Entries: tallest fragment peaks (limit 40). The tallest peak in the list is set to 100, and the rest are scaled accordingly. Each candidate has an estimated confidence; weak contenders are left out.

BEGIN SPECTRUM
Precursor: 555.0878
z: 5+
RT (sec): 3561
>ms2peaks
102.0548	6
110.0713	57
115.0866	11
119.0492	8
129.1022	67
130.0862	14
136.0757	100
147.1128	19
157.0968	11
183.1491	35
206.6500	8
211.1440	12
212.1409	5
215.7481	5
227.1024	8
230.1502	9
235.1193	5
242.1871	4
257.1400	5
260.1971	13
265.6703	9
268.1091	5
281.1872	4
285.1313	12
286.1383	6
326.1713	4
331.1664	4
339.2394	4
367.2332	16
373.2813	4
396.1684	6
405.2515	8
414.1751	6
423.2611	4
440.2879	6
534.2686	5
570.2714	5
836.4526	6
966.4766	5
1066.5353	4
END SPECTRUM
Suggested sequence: TKPIYGVQ[Deamidated]FHPEVAHTEYGNEILK - 40%; TKPIYGVQFHPEVAHTEYGNEILK as its M+1 isotope - 25%; TKPIYGVQFHPEVAHTEYGN[Deamidated]EILK - 5%
Interpreted peaks for the leading candidate:
102.05	imm E
110.07	imm H
129.10	y1-H2O
130.09	y1-NH3
136.08	imm Y
147.11	y1
157.10	internal-GV
183.15	internal-PI-CO
211.14	internal-PI
212.14	b2-H2O
227.10	internal-PE
230.15	b2
235.12	internal-HP
242.19	y2-H2O
260.20	y2
286.14	internal-GVQ[Deamidated]
326.17	internal-PEV
339.24	internal-KPI
373.28	y3
414.18	internal-Q[Deamidated]FH
423.26	b4-NH3
440.29	b4
534.27	internal-PEVAH
836.45	y7
1066.54	y9

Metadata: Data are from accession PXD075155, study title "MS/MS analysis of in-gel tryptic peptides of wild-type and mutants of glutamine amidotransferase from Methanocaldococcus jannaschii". Sample origin: Methanocaldococcus jannaschii. Sample conditions: material: purified recombinant glutamine amidotransferase, in-gel tryptic peptides; genotype: D110N substitution. Cleavage enzyme: trypsin. Instrument for these spectra: Q Exactive HF.